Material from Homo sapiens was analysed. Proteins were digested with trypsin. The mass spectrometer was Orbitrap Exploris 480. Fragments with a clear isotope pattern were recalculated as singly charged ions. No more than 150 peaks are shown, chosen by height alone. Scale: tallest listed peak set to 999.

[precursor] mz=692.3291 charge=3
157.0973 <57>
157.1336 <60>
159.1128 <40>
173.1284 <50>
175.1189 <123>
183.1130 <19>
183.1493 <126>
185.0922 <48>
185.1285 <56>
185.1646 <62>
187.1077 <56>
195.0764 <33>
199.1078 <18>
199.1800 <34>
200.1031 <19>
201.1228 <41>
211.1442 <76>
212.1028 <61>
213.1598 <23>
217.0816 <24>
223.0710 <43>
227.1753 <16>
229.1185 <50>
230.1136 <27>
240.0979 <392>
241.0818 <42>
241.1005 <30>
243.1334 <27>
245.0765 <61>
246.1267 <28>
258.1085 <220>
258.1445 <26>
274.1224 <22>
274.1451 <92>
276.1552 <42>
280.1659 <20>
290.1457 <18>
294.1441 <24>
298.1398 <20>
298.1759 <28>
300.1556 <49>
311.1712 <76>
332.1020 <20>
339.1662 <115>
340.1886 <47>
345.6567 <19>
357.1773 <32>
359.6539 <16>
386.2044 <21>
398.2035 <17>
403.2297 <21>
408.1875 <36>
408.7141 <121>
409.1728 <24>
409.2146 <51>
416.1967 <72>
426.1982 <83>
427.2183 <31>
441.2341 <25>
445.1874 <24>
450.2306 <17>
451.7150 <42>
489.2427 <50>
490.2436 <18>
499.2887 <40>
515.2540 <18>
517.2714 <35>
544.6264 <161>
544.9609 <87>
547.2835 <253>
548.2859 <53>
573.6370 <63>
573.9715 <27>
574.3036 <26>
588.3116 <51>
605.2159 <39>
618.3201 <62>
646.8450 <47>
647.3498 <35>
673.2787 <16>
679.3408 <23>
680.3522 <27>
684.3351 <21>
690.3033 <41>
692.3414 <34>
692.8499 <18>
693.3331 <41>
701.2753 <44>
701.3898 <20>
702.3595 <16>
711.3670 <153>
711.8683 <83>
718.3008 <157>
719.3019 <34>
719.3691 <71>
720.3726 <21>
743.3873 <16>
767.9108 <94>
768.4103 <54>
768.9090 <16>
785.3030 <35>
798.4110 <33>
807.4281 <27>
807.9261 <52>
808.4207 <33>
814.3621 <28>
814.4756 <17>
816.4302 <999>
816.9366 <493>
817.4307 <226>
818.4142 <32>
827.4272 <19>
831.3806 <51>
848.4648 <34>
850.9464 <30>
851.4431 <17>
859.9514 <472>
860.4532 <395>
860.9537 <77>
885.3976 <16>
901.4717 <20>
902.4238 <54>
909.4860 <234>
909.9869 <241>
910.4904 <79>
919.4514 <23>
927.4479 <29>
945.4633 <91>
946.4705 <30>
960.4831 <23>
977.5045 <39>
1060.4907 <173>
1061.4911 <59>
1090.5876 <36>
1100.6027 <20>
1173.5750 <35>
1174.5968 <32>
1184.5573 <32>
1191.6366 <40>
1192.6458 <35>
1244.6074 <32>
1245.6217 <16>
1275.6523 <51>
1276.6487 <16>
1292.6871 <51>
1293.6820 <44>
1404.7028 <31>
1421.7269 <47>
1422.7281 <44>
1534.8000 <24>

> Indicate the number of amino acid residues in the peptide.
The peptide is 18 residues long.

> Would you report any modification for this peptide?
Yes. Modification list: carbamidomethylation on C1 and carbamidomethylation on C4.

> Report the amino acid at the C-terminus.
Arginine, written R.

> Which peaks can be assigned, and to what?
- y1 +R, 175.12
- y2 +D, 290.15
- y3 +L, 403.23
- y4 +N, 517.27
- y5 +T, 618.32
- y6 +T, 719.37
- y7 2+ +P, 408.71
- y8 +E, 945.46
- y9 +D, 1060.49
- y10 +L, 1173.58
- y11 +A, 1244.61
- b2 +C[Carbamidomethyl]L, 274.12
- b5 +NC[Carbamidomethyl]G, 605.22
- b6 +I, 718.30
- b7 +I, 831.38
- b8 +A, 902.42
- y3-NH3, 386.20
- y7-H2O, 798.41
- y8-H2O, 927.45
- b6-NH3, 701.28
- b7-NH3, 814.36
- b8-NH3, 885.40
- a2, 246.13
- a6, 690.30
- int ALD, 300.16
- int NC[Carbamidomethyl]G, 332.10
- int LNC[Carbamidomethyl]G, 445.19
- y7 2+ iso1, 409.21
- b6 iso1, 719.30
- y6 iso1, 720.37
- y8 iso1, 946.47
- y9 iso1, 1061.49
- y11 iso1, 1245.62

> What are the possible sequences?
C[Carbamidomethyl]LNC[Carbamidomethyl]GIIALDEPTTNLDR - 0.90

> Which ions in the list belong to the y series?
y1, y2, y3, y4, y5, y6, y7, y8, y9, y10 and y11.

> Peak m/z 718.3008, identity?
The signal at m/z 718.3008 corresponds to b6, namely the first 6 residues (CLNCGI), charge 1+.

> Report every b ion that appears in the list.
b2, b5, b6, b7 and b8.